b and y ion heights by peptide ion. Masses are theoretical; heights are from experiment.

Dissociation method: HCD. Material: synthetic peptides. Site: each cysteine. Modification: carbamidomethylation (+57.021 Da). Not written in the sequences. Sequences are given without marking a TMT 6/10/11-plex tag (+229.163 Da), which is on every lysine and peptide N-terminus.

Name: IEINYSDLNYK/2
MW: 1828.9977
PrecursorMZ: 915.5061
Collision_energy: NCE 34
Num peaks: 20
343.254 57 b1
376.276 57 y1
472.297 100 b2
539.339 36 y2
585.381 41 b3
653.382 28 y3
699.424 39 b4
766.466 59 y4
862.487 22 b5
881.493 13 y5
949.519 10 b6
968.525 28 y6
1064.546 45 b7
1131.588 14 y7
1177.630 13 b8
1245.631 25 y8
1291.673 12 b9
1358.715 13 y9
1454.736 5 b10
1487.758 16 y10

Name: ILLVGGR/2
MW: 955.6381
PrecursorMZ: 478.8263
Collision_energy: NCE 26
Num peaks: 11
175.119 51 y1
289.162 11 y3
343.254 65 b1
388.230 17 y4
456.338 43 b2
501.314 25 y5
569.422 65 b3
614.398 100 y6
668.491 87 b4
725.512 30 b5
782.534 49 b6

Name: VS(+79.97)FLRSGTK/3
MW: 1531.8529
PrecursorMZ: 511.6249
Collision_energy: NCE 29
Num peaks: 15
239.165 2 y2^2
329.239 11 b1
376.276 18 y1
389.243 44 y5^2
445.785 21 y6^2
456.749 61 b5^2
477.323 10 y2
496.237 15 b2
519.319 100 y7^2
528.776 5 b7^2
534.345 23 y3
602.818 5 y8^2
621.377 49 y4
643.305 3 b3
756.389 7 b4

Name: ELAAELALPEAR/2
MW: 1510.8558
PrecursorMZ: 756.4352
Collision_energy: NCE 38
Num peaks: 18
175.119 47 y1
246.156 100 y2
359.213 73 b1
375.199 2 y3
472.251 11 y4
472.297 23 b2
543.334 24 b3
585.336 6 y5
614.371 15 b4
656.373 7 y6
743.414 32 b5
769.457 14 y7
856.498 17 b6
898.499 5 y8
927.535 28 b7
969.536 9 y9
1153.658 12 y11
1266.714 1 b10

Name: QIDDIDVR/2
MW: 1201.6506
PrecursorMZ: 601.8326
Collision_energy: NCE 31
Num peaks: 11
175.119 11 y1
274.187 100 y2
358.229 3 b1
471.313 4 b2
502.298 10 y4
586.340 12 b3
617.325 5 y5
701.367 21 b4
814.451 2 b5
929.478 53 b6
1028.546 2 b7